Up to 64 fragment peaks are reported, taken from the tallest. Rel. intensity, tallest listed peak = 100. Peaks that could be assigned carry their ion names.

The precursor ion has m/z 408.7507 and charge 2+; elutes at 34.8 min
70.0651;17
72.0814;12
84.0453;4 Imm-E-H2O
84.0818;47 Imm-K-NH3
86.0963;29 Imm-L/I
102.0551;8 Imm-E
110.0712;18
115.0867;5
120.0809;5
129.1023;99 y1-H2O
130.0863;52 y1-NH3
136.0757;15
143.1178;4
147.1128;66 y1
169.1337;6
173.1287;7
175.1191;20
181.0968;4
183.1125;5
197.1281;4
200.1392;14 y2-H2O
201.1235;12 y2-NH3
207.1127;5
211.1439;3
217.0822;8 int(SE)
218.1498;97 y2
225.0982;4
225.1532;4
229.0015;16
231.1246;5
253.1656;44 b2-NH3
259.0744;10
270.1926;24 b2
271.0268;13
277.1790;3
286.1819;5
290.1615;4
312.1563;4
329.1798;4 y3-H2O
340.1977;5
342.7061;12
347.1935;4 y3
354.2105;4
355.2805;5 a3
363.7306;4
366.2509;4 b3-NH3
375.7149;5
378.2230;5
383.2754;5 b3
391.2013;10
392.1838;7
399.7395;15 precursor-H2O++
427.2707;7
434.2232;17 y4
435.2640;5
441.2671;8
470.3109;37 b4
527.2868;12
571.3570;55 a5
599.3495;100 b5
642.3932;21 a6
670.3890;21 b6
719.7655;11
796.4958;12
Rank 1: LRISEAK
Match confidence: 98%
Modifications: none
Formula: C35H65N11O11
Calculated mass: 815.4865 Da
Bonds covered: 5 of 6
Taxon: Mus musculus
Measured neutral mass: 815.487 Da
Cleavage: one end was not made by the enzyme
Order not fixed by the main ion series: L1-R2

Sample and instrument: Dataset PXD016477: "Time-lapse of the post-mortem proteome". The sample analysed here came from Mus musculus. Dentaries cleaned, crushed, HCl-demineralised; pellet resuspended in ammonium bicarbonate/DTT/urea, trypsin digested; nano-LC C18 120 min gradient on Q Exactive, DDA top-10, label-free spectral counting. The sample: strain: CBB6F1; material: mandible (dentary); genotype: wild type; treatment: post-mortem at 21 °C; time: 24 h post-mortem. Cleaved with trypsin. The peptides were measured on Q Exactive.